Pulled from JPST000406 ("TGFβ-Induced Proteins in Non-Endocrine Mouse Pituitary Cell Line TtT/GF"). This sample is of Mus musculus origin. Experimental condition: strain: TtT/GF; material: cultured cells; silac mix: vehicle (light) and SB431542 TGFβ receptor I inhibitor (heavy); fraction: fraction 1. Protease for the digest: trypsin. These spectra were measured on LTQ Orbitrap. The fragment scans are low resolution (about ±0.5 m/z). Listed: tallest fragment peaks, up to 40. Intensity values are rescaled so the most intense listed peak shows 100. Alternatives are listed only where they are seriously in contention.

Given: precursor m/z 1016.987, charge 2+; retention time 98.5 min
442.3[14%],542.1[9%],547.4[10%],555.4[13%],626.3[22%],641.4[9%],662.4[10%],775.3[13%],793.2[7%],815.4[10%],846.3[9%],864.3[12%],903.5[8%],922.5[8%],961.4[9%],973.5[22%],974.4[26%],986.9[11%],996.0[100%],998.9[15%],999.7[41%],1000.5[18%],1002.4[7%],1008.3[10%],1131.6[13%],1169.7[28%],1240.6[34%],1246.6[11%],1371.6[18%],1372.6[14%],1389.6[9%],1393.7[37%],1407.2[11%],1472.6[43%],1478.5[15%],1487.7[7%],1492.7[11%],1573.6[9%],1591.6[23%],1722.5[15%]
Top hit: ADC(+57.02)TITMADSDLLALMTGK(+6.02) (0.90)
PTMs: carbamidomethylation on C3 and a heavy SILAC label on K19
Theoretical neutral mass: 2031.9622 Da
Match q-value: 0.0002
Source protein: Sterol carrier protein 2 (Scp2, P32020)
Precursor neutral mass: 2031.959 Da
Order not shown by the fragments: A1-I5, D9-L13, T17-K19
Fragment assignments: y4 at 442.3; y5 at 555.4; y6 at 626.3; b6 at 662.4; b7-H2O at 775.3; b7 at 793.2; b8-H2O at 846.3; b8 at 864.3; b9-H2O at 961.4; y11 at 1169.7; y12 at 1240.6; y13 at 1371.6; y13 M+1 at 1372.6; b13-H2O at 1389.6; y14 at 1472.6; b14 at 1478.5; b15-H2O at 1573.6; b15 at 1591.6; b16 at 1722.5